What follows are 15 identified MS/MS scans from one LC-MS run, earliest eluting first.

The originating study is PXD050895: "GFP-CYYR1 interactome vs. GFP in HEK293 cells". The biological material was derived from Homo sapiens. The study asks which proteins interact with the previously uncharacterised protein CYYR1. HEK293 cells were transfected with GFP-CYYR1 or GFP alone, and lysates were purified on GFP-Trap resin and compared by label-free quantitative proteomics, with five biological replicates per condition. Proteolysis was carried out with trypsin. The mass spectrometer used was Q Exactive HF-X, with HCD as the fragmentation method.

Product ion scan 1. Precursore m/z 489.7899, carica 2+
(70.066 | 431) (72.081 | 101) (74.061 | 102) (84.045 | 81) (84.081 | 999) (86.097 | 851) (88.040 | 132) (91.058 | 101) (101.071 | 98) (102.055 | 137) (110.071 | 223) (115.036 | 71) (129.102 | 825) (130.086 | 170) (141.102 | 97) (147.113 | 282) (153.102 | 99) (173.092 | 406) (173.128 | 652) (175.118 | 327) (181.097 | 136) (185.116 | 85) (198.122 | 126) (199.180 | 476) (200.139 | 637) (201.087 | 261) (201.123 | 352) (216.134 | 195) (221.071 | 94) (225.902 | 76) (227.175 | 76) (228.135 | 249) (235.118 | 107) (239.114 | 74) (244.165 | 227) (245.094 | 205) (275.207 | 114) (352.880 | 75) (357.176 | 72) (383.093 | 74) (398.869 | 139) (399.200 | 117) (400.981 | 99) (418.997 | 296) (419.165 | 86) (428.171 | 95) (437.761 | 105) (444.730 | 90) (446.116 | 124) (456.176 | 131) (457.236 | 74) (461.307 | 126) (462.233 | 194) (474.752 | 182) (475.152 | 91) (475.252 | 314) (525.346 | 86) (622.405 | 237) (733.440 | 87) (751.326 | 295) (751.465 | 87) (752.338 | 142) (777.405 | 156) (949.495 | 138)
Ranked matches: {"NIEPHLKK": 0.98}
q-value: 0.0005
Protein: Origin recognition complex subunit 5 (ORC5, O43913)
Position in protein: 256-263
Taxon: Homo sapiens
Measured neutral mass: 977.565 Da
Order taken from the database: N1-I2, H5-L6
Fragment matches:
  70.066 immonium P
  84.045 immonium E-H2O
  84.081 immonium K-NH3
  86.097 immonium L/I
  102.055 immonium E
  110.071 immonium H
  129.102 y1-H2O
  130.086 y1-NH3
  147.113 y1
  200.139 a2
  228.135 b2
  275.207 y2
  357.176 b3
  525.346 y4
  622.405 y5
  733.440 y6-H2O

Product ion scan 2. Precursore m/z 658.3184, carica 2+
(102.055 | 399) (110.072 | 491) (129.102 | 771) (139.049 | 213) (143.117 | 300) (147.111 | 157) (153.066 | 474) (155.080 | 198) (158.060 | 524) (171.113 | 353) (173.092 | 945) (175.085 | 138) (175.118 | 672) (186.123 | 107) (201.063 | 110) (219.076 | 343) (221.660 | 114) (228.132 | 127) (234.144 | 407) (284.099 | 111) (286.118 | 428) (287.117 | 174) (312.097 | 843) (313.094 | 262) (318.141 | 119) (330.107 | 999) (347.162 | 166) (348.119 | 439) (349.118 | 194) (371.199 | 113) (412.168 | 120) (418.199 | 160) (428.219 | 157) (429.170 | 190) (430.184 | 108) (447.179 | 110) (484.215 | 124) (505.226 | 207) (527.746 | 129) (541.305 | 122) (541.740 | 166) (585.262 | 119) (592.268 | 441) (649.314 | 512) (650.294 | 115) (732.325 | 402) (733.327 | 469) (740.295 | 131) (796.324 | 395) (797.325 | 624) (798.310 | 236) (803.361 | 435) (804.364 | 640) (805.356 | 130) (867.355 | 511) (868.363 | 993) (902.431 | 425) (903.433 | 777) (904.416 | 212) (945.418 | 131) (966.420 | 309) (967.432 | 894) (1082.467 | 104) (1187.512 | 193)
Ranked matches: {"KGDECELLGHSK": 0.90}
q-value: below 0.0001
Protein: Elongation factor Tu, mitochondrial (TUFM, P49411)
Position in protein: 289-300
Taxon: Homo sapiens
Measured neutral mass: 1314.622 Da
Order taken from the database: D3-E4, C5-L7
Fragment matches:
  102.055 immonium E
  110.072 immonium H
  129.102 y1-H2O
  147.111 y1
  186.123 b2
  234.144 y2
  371.199 y3
  428.219 y4
  430.184 b4
  541.305 y5
  541.740 b10^2+
  585.262 b11^2+
  649.314 prec-H2O^2+
  945.418 b9
  1082.467 b10
  1187.512 y11

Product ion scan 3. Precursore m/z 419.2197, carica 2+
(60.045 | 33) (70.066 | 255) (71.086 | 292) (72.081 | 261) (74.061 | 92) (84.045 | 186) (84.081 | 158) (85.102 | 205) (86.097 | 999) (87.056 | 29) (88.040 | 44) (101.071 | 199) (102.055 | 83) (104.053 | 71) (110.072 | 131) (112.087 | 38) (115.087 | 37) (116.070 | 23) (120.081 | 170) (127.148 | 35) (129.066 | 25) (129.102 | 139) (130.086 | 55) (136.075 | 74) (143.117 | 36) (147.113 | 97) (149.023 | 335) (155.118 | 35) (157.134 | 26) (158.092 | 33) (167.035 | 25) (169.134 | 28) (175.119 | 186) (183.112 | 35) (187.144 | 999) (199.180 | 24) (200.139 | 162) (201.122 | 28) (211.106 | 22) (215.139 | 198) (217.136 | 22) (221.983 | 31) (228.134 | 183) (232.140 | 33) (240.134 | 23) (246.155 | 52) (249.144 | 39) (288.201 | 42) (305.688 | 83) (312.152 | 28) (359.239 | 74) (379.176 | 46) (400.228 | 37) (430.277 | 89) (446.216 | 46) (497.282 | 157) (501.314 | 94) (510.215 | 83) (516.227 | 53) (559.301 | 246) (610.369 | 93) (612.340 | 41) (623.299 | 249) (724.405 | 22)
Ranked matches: {"TILMM[Oxidation]GR": 0.95, "TILM[Oxidation]MGR": 0.05}
The fragments leave the site open.
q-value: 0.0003
Protein: Elongation factor 2 (EEF2, P13639)
Position in protein: 450-456
Taxon: Homo sapiens
Measured neutral mass: 836.425 Da
Order taken from the database: T1-I2
Fragment matches, assuming the first:
  74.061 a1
  86.097 immonium L/I
  104.053 immonium M
  112.087 immonium R-NH3
  158.092 y1-NH3
  175.119 y1
  187.144 a2
  215.139 b2
  232.140 y2
  312.152 y5^2+
  379.176 y3
  446.216 y4-CH4SO
  510.215 y4
  559.301 y5-CH4SO
  623.299 y5
Probable second peptide in the scan: KEEELQAALAR (3+, m/z 419.90): y2 246.155, y3 359.239, y4 430.277, y5 501.314, b4 516.227

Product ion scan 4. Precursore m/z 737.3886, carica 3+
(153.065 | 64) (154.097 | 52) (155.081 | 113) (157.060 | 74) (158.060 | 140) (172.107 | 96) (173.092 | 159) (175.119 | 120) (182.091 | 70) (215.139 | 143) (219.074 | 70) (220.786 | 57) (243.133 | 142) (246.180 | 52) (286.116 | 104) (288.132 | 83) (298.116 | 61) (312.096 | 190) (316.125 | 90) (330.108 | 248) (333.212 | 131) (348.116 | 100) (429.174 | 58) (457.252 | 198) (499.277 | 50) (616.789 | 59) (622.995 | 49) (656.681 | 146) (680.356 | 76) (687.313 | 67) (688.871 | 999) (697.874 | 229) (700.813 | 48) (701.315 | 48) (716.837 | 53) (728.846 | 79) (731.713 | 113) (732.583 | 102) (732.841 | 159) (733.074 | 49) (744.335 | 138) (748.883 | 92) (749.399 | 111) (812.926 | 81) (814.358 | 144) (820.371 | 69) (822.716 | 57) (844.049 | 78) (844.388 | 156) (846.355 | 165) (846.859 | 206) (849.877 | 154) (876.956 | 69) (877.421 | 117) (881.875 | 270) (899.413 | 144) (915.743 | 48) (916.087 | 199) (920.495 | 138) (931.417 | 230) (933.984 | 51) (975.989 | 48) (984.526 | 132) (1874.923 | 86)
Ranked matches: {"LETNQKEQIESLTEVHRR": 0.90}
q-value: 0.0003
Protein: Golgin subfamily A member 4 (GOLGA4, Q13439)
Position in protein: 1021-1038
Taxon: Homo sapiens
Measured neutral mass: 2209.144 Da
Order taken from the database: L1-E2, E7-E10, S11-R17
Fragment matches:
  175.119 y1
  215.139 a2
  243.133 b2
  499.277 y8^2+
  622.995 y15^3+
  731.713 prec-NH3^3+
  748.883 y12^2+
  812.926 y13^2+
  876.956 y14^2+
  933.984 y15^2+
  975.989 y16-NH3^2+
  984.526 y16^2+

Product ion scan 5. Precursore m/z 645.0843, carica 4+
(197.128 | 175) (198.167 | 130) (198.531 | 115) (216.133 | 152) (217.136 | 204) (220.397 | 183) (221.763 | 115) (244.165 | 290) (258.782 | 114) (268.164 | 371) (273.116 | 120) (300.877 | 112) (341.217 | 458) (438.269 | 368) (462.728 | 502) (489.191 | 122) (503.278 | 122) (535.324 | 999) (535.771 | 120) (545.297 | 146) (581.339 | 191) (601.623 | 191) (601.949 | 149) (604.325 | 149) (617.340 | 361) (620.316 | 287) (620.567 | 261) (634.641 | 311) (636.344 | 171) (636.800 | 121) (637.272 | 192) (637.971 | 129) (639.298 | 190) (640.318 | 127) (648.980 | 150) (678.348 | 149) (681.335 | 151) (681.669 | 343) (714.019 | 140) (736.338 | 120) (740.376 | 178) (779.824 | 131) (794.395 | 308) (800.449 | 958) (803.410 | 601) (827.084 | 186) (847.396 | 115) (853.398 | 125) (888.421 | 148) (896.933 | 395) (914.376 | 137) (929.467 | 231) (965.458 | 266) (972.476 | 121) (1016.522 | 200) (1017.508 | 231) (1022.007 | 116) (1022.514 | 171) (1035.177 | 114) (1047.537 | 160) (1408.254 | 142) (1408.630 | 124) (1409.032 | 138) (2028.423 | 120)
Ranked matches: {"VPYGKGPSFNQERGTSSHLPPPPK": 0.90}
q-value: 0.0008
Protein: Protein PRRC2C (PRRC2C, Q9Y520)
Position in protein: 388-411
Taxon: Homo sapiens
Measured neutral mass: 2576.308 Da
Order taken from the database: Y3-K5, G6-N10, Q11-S17, P23-K24
Fragment matches:
  197.128 b2
  244.165 y2
  268.164 y5^2+
  341.217 y3
  438.269 y4
  535.324 y5
  620.316 y23^4+
  620.567 y23^4+ 13C
  678.348 y19^3+
  681.669 b19^3+
  714.019 b20^3+
  794.395 y22^3+
  888.421 b17-NH3^2+
  896.933 b17^2+
  965.458 b18^2+
  1022.007 b19^2+
  1022.514 b19^2+ 13C
  1047.537 b10

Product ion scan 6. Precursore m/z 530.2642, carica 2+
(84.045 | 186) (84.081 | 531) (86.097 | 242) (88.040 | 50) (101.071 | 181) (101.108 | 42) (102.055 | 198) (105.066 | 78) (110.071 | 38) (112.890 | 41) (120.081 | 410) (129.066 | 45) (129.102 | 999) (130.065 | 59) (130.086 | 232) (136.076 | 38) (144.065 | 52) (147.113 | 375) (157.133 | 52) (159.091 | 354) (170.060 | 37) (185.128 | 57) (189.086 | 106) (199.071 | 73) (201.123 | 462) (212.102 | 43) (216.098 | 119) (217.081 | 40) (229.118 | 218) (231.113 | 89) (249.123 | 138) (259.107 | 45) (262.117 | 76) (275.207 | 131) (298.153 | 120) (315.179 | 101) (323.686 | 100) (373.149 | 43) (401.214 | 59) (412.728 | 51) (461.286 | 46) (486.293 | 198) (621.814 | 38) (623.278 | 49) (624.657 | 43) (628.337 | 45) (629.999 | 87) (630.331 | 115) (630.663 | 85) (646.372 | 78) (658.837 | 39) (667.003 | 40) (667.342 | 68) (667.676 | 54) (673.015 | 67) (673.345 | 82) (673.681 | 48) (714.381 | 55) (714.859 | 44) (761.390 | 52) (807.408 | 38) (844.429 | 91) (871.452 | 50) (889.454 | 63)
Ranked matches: {"SQCLQVPER": 0.90}
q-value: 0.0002
Protein: Programmed cell death protein 2-like (PDCD2L, Q9BRP1)
Position in protein: 98-106
Taxon: Homo sapiens
Measured neutral mass: 1058.514 Da
Order taken from the database: S1-Q2, C3-L4, Q5-V6, P7-R9
Fragment matches:
  84.045 immonium E-H2O
  86.097 immonium L/I
  101.071 immonium Q
  102.055 immonium E
  199.071 b2-NH3
  216.098 b2
  401.214 y3
  628.337 y5
  844.429 y7

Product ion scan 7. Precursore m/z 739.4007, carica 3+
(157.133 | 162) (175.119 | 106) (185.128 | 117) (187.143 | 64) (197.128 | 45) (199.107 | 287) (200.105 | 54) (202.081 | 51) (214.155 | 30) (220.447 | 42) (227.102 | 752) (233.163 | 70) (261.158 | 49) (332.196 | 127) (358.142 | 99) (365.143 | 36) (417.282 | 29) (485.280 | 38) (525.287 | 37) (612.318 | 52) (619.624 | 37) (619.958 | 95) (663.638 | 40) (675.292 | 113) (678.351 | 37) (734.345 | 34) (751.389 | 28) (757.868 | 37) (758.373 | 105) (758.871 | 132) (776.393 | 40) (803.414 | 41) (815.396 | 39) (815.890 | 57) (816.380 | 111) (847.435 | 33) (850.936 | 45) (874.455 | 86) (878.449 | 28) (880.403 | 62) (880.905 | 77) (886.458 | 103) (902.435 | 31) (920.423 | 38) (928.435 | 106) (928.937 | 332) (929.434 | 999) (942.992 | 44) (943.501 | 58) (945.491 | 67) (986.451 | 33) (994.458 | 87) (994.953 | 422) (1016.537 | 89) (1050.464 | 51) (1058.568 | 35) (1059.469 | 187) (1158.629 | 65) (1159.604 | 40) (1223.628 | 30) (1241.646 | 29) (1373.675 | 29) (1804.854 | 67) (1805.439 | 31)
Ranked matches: {"AIFLAAQKEADLAAQEEAAKK": 0.99}
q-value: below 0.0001
Protein: Large ribosomal subunit protein uL11m (MRPL11, Q9Y3B7)
Position in protein: 172-192
Taxon: Homo sapiens
Measured neutral mass: 2215.180 Da
Order taken from the database: A1-I2, A6-Q7, E9-D11, Q15-E17, A18-K21
Fragment matches:
  157.133 a2
  185.128 b2
  332.196 b3
  417.282 y4
  678.351 y13-H2O^2+
  751.389 y14^2+
  803.414 y7
  850.936 y16^2+
  874.455 y8
  886.458 y17^2+
  942.992 y18^2+
  943.501 y18^2+ 13C
  945.491 y9
  1016.537 y19^2+
  1058.568 y10
  1158.629 b11
  1373.675 y13

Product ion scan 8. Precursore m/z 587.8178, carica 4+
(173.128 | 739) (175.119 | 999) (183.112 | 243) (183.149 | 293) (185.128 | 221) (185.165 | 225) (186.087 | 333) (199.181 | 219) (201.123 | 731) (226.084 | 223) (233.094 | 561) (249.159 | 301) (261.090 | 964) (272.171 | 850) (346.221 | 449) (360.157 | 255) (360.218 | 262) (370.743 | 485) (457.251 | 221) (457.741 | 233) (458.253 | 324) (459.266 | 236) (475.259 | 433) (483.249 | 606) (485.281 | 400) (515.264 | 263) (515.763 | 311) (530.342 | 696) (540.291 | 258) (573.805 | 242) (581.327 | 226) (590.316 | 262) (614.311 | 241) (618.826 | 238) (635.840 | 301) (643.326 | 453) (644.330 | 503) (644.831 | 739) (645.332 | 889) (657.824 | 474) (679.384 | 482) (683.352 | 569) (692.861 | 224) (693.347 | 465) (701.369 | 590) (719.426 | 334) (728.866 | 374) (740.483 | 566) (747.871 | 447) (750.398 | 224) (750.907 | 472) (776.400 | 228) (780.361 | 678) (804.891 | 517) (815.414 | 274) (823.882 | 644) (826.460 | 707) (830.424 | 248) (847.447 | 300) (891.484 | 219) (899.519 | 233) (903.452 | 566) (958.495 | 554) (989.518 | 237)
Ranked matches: {"ALLRQHMDITGEENPLNKLR": 0.99}
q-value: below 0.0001
Protein: Aminopeptidase B (RNPEP, Q9H4A4)
Position in protein: 377-396
Taxon: Homo sapiens
Measured neutral mass: 2347.242 Da
Order taken from the database: A1-L2, L3-H6, M7-D8, P15-L16, N17-L19
Fragment matches:
  175.119 y1
  185.128 b2
  360.157 internal-MDI
  360.218 b6^2+
  370.743 y6^2+
  483.249 b8^2+
  530.342 y4
  590.316 b10^2+
  618.826 b11^2+
  635.840 y11^2+
  683.352 b12^2+
  719.426 b6
  740.483 y6
  747.871 b13^2+
  804.891 b14^2+
  815.414 y14^2+

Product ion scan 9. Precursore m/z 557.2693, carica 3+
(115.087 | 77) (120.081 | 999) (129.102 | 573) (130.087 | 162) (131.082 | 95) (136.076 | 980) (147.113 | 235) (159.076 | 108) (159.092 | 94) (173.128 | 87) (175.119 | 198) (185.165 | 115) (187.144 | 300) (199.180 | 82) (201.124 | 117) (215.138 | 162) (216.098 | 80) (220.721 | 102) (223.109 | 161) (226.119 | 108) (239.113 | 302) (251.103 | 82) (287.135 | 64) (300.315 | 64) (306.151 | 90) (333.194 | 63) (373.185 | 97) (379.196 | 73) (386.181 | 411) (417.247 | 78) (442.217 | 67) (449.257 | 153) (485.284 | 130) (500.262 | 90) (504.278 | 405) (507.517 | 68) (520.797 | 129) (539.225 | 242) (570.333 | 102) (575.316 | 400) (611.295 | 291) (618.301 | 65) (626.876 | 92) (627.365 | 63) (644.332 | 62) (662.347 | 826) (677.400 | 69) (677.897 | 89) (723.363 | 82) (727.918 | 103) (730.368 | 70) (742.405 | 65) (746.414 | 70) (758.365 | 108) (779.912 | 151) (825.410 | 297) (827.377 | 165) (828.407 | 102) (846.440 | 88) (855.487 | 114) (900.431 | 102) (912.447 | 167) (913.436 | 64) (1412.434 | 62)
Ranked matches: {"THFPQFSYSASIRE": 0.99}
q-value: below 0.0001
Protein: RAC-beta serine/threonine-protein kinase (AKT2, P31751)
Position in protein: 468-481
Taxon: Homo sapiens
Measured neutral mass: 1668.786 Da
Order taken from the database: T1-H2, P4-Q5, I12-E14
Fragment matches:
  120.081 immonium F
  131.082 internal-SA-CO
  136.076 immonium Y
  159.076 internal-SA
  173.128 internal-SI-CO
  201.124 internal-SI
  223.109 internal-SY-CO
  226.119 internal-PQ
  239.113 b2
  251.103 internal-SY
  287.135 y2-NH3
  306.151 b5^2+
  373.185 internal-FPQ
  386.181 b3
  417.247 y3
  504.278 y4
  575.316 y5
  611.295 b5
  644.332 y6-H2O
  662.347 y6
  730.368 a6
  758.365 b6
  825.410 y7
  827.377 b7-H2O
  912.447 y8

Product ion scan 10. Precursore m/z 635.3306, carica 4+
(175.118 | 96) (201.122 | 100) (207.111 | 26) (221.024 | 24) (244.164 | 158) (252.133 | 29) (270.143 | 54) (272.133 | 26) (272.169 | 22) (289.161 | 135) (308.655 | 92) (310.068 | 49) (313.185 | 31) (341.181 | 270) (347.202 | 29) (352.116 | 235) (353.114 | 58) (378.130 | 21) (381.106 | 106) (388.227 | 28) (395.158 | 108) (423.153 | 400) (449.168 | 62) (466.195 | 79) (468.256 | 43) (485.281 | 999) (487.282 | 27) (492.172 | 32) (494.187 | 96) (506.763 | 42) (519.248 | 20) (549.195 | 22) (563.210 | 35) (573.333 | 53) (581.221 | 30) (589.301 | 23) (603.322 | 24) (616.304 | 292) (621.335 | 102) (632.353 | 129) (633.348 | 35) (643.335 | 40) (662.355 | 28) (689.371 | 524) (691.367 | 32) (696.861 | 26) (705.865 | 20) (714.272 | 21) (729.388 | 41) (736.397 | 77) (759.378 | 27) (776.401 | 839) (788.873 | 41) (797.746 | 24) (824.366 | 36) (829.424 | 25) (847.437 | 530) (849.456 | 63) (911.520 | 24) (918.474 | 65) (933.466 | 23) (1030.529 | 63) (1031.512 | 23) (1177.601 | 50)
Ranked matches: {"FSDLKLNGPQDHSHLLYSTIPR": 0.90}
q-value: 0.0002
Protein: Catenin delta-1 (CTNND1, O60716)
Position in protein: 80-101
Taxon: Homo sapiens
Measured neutral mass: 2537.293 Da
Order taken from the database: S2-D11, H12-H14, S18-I20
Fragment matches:
  175.118 y1
  207.111 a2
  272.169 y2
  573.333 y5
  662.355 y11^2+
  736.397 y6
  788.873 b14^2+
  797.746 y21^3+
Probable second peptide in the scan: RTYVTPPGTGFLPGDTAR (3+, m/z 636.00): y3 347.202, y5 519.248, y6 616.304, b5 621.335, y7 729.388, y9 933.466, b10 1030.529

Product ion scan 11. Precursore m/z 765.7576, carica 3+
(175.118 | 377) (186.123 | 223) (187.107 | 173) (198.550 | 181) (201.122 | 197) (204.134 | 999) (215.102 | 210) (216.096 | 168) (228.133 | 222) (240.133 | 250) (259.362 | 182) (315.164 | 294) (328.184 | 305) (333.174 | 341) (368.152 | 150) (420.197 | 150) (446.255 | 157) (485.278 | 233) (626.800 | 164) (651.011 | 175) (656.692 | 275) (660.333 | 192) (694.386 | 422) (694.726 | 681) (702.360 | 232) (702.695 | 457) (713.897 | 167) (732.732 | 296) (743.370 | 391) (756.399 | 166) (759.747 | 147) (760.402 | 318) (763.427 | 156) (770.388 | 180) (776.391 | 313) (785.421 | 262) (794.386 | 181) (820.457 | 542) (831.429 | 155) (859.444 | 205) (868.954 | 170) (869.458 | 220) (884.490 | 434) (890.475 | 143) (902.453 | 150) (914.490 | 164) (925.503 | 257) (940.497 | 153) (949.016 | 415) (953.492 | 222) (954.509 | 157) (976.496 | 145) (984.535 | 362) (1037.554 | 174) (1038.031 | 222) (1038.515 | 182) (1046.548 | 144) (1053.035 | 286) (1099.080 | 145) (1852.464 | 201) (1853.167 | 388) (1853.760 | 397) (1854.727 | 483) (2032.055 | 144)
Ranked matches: {"VDLAEKNVASPSRIQQIIEGK": 0.99}
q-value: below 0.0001
Protein: Dynamin-like GTPase OPA1, mitochondrial (OPA1, O60313)
Position in protein: 469-489
Taxon: Homo sapiens
Measured neutral mass: 2294.251 Da
Order taken from the database: S10-Q16, G20-K21
Fragment matches:
  186.123 y2-H2O
  187.107 a2
  204.134 y2
  215.102 b2
  315.164 y3-H2O
  328.184 b3
  333.174 y3
  446.255 y4
  485.278 internal-SRIQ
  656.692 y18^3+
  694.386 y19^3+
  694.726 y19^3+ 13C
  713.897 y13^2+
  732.732 y20^3+
  759.747 prec-H2O^3+
  763.427 y14^2+
  770.388 b7
  820.457 y15^2+
  868.954 b16^2+
  869.458 b8
  884.490 y16^2+
  925.503 b17^2+
  940.497 b9
  949.016 y17^2+
  984.535 y18^2+
  1037.554 b19-H2O^2+
  1038.031 b19-NH3^2+
  1046.548 b19^2+

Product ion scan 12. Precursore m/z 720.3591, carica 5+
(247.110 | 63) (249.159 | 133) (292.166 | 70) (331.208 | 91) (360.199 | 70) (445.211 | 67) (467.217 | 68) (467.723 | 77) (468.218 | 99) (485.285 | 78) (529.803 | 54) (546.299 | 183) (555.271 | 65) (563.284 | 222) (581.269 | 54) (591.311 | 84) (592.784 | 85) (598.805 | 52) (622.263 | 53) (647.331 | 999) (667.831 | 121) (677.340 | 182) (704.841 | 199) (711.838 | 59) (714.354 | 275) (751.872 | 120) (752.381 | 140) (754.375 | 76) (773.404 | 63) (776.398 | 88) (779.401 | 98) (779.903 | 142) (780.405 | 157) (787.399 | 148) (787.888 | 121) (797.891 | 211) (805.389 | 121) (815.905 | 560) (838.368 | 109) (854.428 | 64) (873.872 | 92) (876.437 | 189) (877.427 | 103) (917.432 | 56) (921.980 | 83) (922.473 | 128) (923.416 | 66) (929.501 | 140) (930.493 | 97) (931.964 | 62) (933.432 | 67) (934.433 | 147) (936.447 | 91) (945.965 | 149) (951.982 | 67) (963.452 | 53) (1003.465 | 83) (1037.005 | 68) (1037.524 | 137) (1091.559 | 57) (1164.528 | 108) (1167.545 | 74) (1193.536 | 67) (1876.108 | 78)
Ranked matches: {"RLEWLQQHGGEPAAGPYLSVDPAPPAEERDVGR": 0.90}
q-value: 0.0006
Protein: Deoxyhypusine hydroxylase (DOHH, Q9BU89)
Position in protein: 128-160
Taxon: Homo sapiens
Measured neutral mass: 3596.759 Da
Order taken from the database: R1-H8, G9-E11, P12-A13, P16-Y17, P24-D30, V31-R33
Fragment matches:
  331.208 y3
  546.299 b8^2+
  563.284 y10^2+
  598.805 y11^2+
  647.331 y12^2+
  667.831 b11^2+
  704.841 y13^2+
  714.354 y6-NH3
  751.872 b13^2+
  754.375 y14^2+
  787.399 b14^2+
  797.891 y15^2+
  815.905 b15^2+
  854.428 y16^2+
  945.965 b17^2+
  1037.005 b19-H2O^2+
  1037.524 b19-NH3^2+
  1091.559 b8

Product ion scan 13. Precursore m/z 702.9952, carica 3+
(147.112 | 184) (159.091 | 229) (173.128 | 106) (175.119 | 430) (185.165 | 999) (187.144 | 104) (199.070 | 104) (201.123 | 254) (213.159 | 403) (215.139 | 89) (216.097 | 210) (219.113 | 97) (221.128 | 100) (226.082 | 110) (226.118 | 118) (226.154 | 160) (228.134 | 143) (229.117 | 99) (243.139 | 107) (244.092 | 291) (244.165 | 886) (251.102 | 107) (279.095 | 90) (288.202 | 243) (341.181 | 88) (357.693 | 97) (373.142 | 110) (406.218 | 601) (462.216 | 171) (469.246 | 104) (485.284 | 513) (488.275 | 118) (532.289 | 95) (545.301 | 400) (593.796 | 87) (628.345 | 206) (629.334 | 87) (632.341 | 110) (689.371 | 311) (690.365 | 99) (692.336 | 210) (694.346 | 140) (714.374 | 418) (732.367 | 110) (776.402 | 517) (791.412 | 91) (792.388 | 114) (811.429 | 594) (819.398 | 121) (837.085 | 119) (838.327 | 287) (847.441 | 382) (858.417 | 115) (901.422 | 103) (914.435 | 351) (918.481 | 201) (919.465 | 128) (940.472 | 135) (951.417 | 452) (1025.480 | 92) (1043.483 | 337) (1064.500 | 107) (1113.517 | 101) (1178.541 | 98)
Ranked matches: {"NDIHEDNLLECPPEELAR": 0.90}
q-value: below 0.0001
Protein: Helicase-like transcription factor (HLTF, Q14527)
Position in protein: 802-819
Taxon: Homo sapiens
Measured neutral mass: 2105.964 Da
Order taken from the database: N1-N7, P13-E14, E15-A17
Fragment matches:
  175.119 y1
  357.693 y6^2+
  406.218 y7^2+
  462.216 b4-H2O
  488.275 y4
  714.374 y6
  811.429 y7
  838.327 b7
  914.435 y8
  951.417 b8
  1025.480 y9-H2O
  1043.483 y9
  1064.500 b9

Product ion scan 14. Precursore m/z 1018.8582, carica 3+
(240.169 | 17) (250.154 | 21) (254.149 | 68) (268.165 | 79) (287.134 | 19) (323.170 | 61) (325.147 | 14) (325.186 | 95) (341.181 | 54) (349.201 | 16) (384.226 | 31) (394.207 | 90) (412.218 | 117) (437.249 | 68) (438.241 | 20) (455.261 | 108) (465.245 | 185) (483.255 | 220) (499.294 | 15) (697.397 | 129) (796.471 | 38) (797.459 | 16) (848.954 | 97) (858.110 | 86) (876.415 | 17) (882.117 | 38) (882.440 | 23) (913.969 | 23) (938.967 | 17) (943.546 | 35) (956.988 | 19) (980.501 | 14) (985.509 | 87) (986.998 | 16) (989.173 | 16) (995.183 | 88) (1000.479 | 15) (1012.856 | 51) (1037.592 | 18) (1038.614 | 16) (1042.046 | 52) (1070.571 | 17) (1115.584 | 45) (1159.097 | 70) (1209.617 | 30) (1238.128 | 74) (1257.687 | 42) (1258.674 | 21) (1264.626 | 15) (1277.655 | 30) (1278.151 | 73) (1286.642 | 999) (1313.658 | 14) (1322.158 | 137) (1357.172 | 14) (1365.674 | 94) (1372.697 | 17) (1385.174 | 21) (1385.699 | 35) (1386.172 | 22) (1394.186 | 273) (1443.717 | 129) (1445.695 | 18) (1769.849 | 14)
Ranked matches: {"APVGSAPGTSFLGSEPARDNSLFVPTPVQR": 0.99}
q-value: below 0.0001
Protein: Phytanoyl-CoA dioxygenase domain-containing protein 1 (PHYHD1, Q5SRE7)
Position in protein: 205-234
Taxon: Homo sapiens
Measured neutral mass: 3053.553 Da
Order taken from the database: A1-P2, S14-E15, P16-R18, N20-L22, P25-T26, P27-R30
Fragment matches:
  240.169 a3
  250.154 y4^2+
  254.149 internal-PVG
  268.165 b3
  325.186 b4
  341.181 internal-PVGS
  349.201 y6^2+
  394.207 b5-H2O
  412.218 b5
  455.261 a6
  465.245 b6-H2O
  483.255 b6
  499.294 y4
  697.397 y6
  796.471 y7
  848.954 y15^2+
  943.546 y8
  956.988 y17^2+
  985.509 y18^2+
  1012.856 prec-H2O^3+
  1038.614 y9-H2O
  1042.046 y19^2+
  1115.584 y20^2+
  1159.097 y21^2+
  1209.617 y22^2+
  1238.128 y23^2+
  1257.687 y11
  1277.655 y24-H2O^2+
  1278.151 y24-NH3^2+
  1286.642 y24^2+
  1313.658 y25-NH3^2+
  1322.158 y25^2+
  1357.172 y26-NH3^2+
  1365.674 y26^2+
  1372.697 y12
  1385.174 y27-H2O^2+
  1385.699 y27-NH3^2+
  1394.186 y27^2+
  1443.717 y28^2+

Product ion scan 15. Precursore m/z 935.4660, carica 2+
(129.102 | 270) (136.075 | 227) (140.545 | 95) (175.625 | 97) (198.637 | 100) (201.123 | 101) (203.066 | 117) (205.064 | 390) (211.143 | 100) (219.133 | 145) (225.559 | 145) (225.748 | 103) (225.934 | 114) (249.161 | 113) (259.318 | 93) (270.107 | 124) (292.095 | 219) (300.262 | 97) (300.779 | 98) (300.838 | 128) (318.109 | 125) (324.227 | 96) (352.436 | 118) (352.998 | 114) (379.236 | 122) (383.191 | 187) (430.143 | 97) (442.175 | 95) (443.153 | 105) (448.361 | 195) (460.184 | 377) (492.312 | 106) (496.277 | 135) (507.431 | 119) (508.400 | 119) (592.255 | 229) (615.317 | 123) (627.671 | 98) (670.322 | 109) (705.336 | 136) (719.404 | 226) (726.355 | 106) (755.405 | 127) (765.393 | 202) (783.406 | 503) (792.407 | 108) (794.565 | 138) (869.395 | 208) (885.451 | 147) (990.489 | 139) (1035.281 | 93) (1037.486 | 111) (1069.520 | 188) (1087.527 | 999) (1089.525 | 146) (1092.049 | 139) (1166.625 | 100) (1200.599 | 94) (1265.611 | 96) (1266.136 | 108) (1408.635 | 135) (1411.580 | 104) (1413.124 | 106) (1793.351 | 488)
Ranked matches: {"M[Oxidation]GSPAPLLPGDLLGGGSDSI": 0.90}
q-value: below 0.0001
Protein: Trinucleotide repeat-containing gene 6B protein (TNRC6B, Q9UPQ9)
Position in protein: 1814-1833
Taxon: Homo sapiens
Measured neutral mass: 1868.917 Da
Order taken from the database: M1-G2, P4-A5, P6-L7, G10-L12, G14-D18, S19-I20
Fragment matches:
  201.123 y2-H2O
  205.064 b2
  219.133 y2
  270.107 internal-PGD
  292.095 b3
  324.227 internal-PLL
  383.191 internal-LPGD
  442.175 b5-H2O
  460.184 b5
  496.277 internal-PGDLL
  592.255 y7
  670.322 b7
  705.336 y8
  719.404 b8-CH4SO
  755.405 a8
  765.393 b8-H2O
  783.406 b8
  990.489 y11
  1069.520 y12-H2O
  1087.527 y12
  1200.599 y13